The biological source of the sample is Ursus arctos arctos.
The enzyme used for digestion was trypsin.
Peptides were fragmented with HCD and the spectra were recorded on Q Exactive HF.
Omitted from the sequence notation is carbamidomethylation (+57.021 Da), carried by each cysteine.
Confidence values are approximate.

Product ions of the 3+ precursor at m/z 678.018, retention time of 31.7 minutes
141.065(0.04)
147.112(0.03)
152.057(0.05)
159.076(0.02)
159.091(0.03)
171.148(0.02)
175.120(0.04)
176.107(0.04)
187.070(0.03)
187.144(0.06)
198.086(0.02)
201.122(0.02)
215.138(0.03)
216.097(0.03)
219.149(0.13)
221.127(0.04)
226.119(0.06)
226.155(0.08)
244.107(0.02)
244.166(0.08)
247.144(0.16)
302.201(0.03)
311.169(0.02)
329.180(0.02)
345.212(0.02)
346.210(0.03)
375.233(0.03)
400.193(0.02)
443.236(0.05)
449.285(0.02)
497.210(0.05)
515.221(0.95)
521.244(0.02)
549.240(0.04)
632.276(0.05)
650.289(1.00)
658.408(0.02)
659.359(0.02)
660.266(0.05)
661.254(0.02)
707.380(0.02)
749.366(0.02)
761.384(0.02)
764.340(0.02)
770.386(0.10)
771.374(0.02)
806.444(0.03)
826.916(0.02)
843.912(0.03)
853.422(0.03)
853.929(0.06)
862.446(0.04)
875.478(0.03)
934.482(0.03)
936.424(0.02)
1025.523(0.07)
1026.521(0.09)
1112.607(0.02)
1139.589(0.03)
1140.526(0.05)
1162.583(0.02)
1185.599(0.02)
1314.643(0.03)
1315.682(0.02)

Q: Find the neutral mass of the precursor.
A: That works out to 2031.032 Da: (m/z − 1.00728) × 3.

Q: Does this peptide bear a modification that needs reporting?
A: Modifications to report: none.

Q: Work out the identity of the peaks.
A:
- 147.112: y1
- 244.166: y2
- 345.212: y3
- 658.408: y6
- 1185.599: y11
- 1314.643: y12
- 770.386: y14++
- 843.912: y15++
- 247.144: b2
- 346.210: b3
- 934.482: b8
- 226.155: y2-H2O
- 761.384: y14-H2O++
- 219.149: a2

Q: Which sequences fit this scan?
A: VFVFPQESSTDHVTLTPK
Match confidence: secure, 99%
Other possibilities: none found

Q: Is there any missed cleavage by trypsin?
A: Zero missed sites.

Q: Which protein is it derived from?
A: Pentraxin family member (APCS, A0A452RBJ4, Ursus americanus), residues 27 to 44 (other genes whose proteins hold it: 1).